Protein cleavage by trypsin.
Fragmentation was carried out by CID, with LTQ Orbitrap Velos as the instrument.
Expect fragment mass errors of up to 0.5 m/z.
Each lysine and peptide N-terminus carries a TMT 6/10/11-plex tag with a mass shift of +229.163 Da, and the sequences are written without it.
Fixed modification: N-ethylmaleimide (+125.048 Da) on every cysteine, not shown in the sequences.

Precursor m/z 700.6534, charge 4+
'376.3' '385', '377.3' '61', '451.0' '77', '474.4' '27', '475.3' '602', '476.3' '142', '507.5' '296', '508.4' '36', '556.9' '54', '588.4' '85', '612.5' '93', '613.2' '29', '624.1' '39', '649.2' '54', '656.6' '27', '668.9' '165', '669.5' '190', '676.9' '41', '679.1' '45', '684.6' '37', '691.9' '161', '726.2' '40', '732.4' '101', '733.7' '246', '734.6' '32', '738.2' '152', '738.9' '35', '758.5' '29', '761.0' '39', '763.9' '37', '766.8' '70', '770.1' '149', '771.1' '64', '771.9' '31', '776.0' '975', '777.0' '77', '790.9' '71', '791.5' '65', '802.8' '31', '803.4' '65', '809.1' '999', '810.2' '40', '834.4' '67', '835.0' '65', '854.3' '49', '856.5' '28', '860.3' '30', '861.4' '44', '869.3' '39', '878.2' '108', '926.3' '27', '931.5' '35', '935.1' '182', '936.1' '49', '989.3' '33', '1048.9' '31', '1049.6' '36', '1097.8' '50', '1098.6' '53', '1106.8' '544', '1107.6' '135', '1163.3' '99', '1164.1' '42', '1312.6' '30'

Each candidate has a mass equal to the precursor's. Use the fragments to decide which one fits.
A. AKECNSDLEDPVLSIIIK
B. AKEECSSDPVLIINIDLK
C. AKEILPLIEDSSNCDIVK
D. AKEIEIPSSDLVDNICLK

Answer: C
The b and y ions that match come to 5 for A, 2 for B, 17 for C and 2 for D.

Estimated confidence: 0.99
Assigned peaks: 475.3 (y2), 1106.8 (b15^2+), 376.3 (y1), 507.5 (b5^2+), 733.7 (b9^2+), 935.1 (b13^2+), 668.9 (b8^2+), 476.3 (y2 isotope), 878.2 (b12^2+), 732.4 (y10^2+), 1163.3 (b16^2+), 612.5 (b7^2+), 588.4 (y3), 377.3 (y1 isotope), 931.5 (y5)